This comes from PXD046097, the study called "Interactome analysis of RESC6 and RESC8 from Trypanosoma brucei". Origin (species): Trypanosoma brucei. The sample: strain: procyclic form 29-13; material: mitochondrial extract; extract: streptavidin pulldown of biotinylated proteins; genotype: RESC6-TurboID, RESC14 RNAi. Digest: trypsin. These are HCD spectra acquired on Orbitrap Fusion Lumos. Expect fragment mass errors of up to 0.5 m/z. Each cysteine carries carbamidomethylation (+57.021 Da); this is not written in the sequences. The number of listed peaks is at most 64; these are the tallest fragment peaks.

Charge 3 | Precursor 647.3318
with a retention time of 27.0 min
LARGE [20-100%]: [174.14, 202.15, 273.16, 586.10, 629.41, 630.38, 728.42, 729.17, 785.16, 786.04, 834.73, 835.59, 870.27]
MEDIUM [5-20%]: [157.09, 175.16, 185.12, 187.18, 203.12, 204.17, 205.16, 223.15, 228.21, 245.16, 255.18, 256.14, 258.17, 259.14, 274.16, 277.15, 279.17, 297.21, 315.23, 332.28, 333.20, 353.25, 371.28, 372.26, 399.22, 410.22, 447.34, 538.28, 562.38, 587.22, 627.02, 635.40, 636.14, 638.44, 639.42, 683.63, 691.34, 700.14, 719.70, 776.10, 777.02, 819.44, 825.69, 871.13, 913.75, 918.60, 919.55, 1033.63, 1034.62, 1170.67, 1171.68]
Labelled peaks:
* 204.17 = y_2
* 332.28 = y_3
* 447.34 = y_4
* 562.38 = y_5
* 691.34 = y_6
* 819.44 = y_7
* 410.22 = y_7++
* 918.60 = y_8
* 1033.63 = y_9
* 1170.67 = y_10
* 586.10 = y_10++
* 635.40 = y_11++
* 700.14 = y_12++
* 728.42 = y_13++
* 785.16 = y_14++
* 834.73 = y_15++
* 870.27 = y_16++
* 913.75 = y_17++
* 202.15 = b_2
* 273.16 = b_3
* 372.26 = b_4
* 187.18 = y_2-NH3
* 315.23 = y_3-NH3
* 776.10 = y_14-H2O++
* 825.69 = y_15-H2O++
* 185.12 = b_2-NH3
* 255.18 = b_3-H2O
* 174.14 = a_2
* 245.16 = a_3
* 919.55 = y_8 iso1
* 1034.62 = y_9 iso1
* 1171.68 = y_10 iso1
Match: NSAVLGEVHDVKEDDKGK, probability 99%
Molecular formula: C81H134N24O31
Calculated monoisotopic mass: 1938.9647 Da
Bond coverage: 16 of 17
Source protein: Uncharacterized protein (Tb08.10K10.250, Q57YT8)
Taxon: Trypanosoma brucei
Precursor neutral mass: 1938.974 Da
Residues whose order the peaks leave open: G17-K18